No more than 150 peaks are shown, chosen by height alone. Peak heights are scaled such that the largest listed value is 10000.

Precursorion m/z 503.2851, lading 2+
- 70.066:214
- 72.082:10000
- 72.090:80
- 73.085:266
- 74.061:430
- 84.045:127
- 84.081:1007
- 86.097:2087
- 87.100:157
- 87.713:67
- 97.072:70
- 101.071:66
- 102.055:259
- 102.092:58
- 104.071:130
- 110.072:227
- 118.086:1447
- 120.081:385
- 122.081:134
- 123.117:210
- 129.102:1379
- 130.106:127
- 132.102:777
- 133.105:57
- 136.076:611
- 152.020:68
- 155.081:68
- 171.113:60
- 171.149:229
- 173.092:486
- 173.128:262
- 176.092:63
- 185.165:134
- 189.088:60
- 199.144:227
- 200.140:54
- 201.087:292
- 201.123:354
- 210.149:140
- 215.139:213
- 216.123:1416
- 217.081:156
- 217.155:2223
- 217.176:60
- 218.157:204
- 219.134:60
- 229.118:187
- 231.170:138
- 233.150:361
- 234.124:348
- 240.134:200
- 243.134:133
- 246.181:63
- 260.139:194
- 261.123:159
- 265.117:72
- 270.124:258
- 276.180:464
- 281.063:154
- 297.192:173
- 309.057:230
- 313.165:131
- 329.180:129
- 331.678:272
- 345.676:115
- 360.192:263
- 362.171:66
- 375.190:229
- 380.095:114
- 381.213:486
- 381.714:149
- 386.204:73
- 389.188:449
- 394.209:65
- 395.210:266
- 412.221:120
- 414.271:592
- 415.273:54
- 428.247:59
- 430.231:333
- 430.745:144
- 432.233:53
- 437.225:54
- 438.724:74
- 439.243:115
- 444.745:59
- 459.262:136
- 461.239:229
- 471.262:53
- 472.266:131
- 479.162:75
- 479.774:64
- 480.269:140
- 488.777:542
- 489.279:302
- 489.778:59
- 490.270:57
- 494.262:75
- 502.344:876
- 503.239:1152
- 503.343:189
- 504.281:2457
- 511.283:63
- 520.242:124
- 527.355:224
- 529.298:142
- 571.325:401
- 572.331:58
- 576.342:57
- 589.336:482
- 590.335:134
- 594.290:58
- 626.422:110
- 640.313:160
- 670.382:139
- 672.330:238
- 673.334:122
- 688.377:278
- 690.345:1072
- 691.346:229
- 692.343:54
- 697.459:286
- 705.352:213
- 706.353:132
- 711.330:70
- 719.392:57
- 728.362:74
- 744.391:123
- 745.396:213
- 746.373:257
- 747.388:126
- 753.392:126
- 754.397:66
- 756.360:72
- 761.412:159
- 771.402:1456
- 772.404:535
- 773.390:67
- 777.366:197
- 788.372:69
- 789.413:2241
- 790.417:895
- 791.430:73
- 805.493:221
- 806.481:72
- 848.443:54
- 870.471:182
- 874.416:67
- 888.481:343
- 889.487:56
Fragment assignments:
| m/z | ion |
|---|---|
| 72.082 | immonium V |
| 789.413 | b7 |
| 217.155 | y2 |
| 771.402 | b7-H2O |
| 118.086 | y1 |
| 690.345 | b6 |
| 84.081 | immonium K-NH3 |
| 790.417 | b7 13C |
| 136.076 | immonium Y |
| 772.404 | b7-H2O 13C |
| 173.092 | a2 |
| 74.061 | immonium T |
| 888.481 | b8 |
| 430.231 | b4 |
| 201.087 | b2 |
| 395.210 | b7^2 |
| 73.085 | immonium V 13C |
| 360.192 | internal PYV |
| 102.055 | immonium E |
| 672.330 | b6-H2O |
| 691.346 | b6 13C |
| 461.239 | internal TPYV |
| 199.144 | y2-H2O |
| 805.493 | y7 |
| 70.066 | immonium P |
| 218.157 | y2 13C |
| 870.471 | b8-H2O |
| 261.123 | internal PY |
| 459.262 | internal PYVV |
| 329.180 | b3 |
| 84.045 | immonium E-H2O |
| 673.334 | b6-H2O 13C |
| 412.221 | b4-H2O |
| 345.676 | b6^2 |
| 386.204 | b7-H2O^2 |
| 362.171 | internal TPY |
| 444.745 | b8^2 |
| 576.342 | y5 |
| 889.487 | b8 13C |
Suggested sequence: AEKTPYVVV 99%
PTMs: none
Bond coverage: 6 of 8
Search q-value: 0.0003
Source protein: Dynein axonemal heavy chain 17 (DNAH17, Q9UFH2)
Protein's organism: Homo sapiens
Residues the ladder does not order: A1-E2, P5-Y6

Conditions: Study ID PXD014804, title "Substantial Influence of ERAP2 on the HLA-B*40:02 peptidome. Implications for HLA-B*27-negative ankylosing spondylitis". Sample: Homo sapiens. Experimental condition: strain: HMy2.C1R transfected with HLA-B*40:02; material: B lymphoblastoid cells; extract: HLA class I-bound peptides (W6/32 immunoaffinity, acid elution). Which protease was used? None; the peptides were measured undigested. Precursors were fragmented using HCD; instrument: Q Exactive.